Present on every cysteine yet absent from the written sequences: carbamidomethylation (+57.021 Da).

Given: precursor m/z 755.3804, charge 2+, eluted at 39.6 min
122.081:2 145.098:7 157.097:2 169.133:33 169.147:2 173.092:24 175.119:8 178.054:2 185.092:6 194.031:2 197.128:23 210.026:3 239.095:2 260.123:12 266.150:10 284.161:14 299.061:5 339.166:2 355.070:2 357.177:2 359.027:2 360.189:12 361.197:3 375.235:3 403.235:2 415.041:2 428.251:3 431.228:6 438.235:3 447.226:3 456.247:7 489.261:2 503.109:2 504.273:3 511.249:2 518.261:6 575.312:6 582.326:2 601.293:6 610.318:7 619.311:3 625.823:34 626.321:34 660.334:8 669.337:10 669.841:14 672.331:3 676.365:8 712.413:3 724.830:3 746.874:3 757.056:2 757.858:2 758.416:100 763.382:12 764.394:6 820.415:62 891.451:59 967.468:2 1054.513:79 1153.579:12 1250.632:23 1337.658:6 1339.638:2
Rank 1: TASPVYAGSTAESLR 99%
Modifications: none
Chemical formula: C64H104N18O24
Calculated monoisotopic mass: 1508.7471 Da
Intensity explained: 77%
Protein match: Phycobilisome 32.1 kDa linker polypeptide, phycocyanin-associated, rod 2 (cpcC2, P73204)
Protein's organism: Synechocystis sp.
Measured neutral mass: 1508.746 Da
Residues whose order the peaks leave open: T1-A2, S13-L14
Fragment matches: 145.098 (a2) | 157.097 (SP-CO internal) | 169.133 (PV-CO internal) | 173.092 (b2) | 175.119 (y1) | 185.092 (SP internal) | 197.128 (PV internal) | 260.123 (b3) | 266.150 (SPV-H2O internal) | 284.161 (SPV internal) | 339.166 (b4-H2O) | 357.177 (b4) | 360.189 (PVY internal) | 375.235 (y3) | 428.251 (a5) | 431.228 (PVYA internal) | 438.235 (b5-H2O) | 447.226 (SPVY internal) | 456.247 (b5) | 504.273 (y4) | 575.312 (y5) | 601.293 (b6-H2O) | 619.311 (b6) | 625.823 (y12^2) | 626.321 (y12^2+i) | 660.334 (y13-H2O^2) | 669.337 (y13^2) | 669.841 (y13^2+i) | 672.331 (b7-H2O) | 676.365 (y6) | 746.874 (precursor-NH3^2) | 763.382 (y7) | 820.415 (y8) | 891.451 (y9) | 1054.513 (y10) | 1153.579 (y11) | 1250.632 (y12) | 1337.658 (y13)

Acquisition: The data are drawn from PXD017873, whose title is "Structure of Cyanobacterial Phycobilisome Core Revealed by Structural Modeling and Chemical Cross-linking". The sample analysed here came from Synechocystis sp. PCC 6803 substr. GT-S. Sample details: treatment: BS3 chemical cross-linking. Digestion was done with trypsin. Source instrument: Q Exactive HF.